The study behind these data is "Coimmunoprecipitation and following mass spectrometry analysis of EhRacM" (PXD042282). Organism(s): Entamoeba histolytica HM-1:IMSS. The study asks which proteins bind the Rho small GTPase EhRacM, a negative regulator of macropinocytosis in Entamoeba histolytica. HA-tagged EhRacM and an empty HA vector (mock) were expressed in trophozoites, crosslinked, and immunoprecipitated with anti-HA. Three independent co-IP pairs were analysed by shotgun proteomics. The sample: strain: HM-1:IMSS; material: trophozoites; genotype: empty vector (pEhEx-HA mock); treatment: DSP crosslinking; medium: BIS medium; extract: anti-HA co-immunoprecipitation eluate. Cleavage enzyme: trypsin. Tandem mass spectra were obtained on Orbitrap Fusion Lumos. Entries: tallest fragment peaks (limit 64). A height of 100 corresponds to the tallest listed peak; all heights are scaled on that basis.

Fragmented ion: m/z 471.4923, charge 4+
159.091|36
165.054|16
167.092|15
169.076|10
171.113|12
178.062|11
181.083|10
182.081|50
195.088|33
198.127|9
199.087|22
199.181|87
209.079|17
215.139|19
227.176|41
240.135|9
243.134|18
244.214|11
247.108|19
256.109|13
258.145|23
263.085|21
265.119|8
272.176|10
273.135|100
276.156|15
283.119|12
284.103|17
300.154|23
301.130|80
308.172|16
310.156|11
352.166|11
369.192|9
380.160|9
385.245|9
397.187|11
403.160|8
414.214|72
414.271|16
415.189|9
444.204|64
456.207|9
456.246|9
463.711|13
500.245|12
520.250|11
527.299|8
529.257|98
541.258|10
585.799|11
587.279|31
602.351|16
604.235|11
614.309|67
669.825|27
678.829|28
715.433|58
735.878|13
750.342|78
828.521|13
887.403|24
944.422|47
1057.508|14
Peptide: NWILEGLLGHYSSHEK (confidence 99%)
Molecular formula: C86H127N23O25
Calculated monoisotopic mass: 1881.9373 Da
Precursor mass error: +1.5 ppm
Intensity explained: 73%
Bonds covered: 13 of 15
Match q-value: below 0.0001
Source protein: Aminopeptidase (EHI_008380, C4M0L4)
Species: Entamoeba histolytica
Precursor neutral mass: 1881.940 Da
Residues whose order the peaks leave open: N1-W2, E15-K16
Matched peaks: a2 = 273.135; y9 2+ = 529.257; int IL-CO = 199.181; b2 = 301.130; y6 = 750.342; b3 = 414.214; y11 2+ = 614.309; y7 2+ = 444.204; y8 = 944.422; int IL = 227.176; immonium W = 159.091; int GH = 195.088; y5 = 587.279; y12 2+ = 678.829; y12-H2O 2+ = 669.825; y7 = 887.403; y2-H2O = 258.145; int LEG = 300.154; int LE-CO = 215.139; int LE = 243.134; b2-NH3 = 284.103; int LGH = 308.172; y2 = 276.156; int GH-CO = 167.092; y9 = 1057.508; b13 2+ = 735.878; y8-H2O 2+ = 463.711; int GL = 171.113; y4 = 500.245; b2-H2O = 283.119; y9-H2O 2+ = 520.250; b3-NH3 = 397.187; y10 2+ = 585.799; b4 = 527.299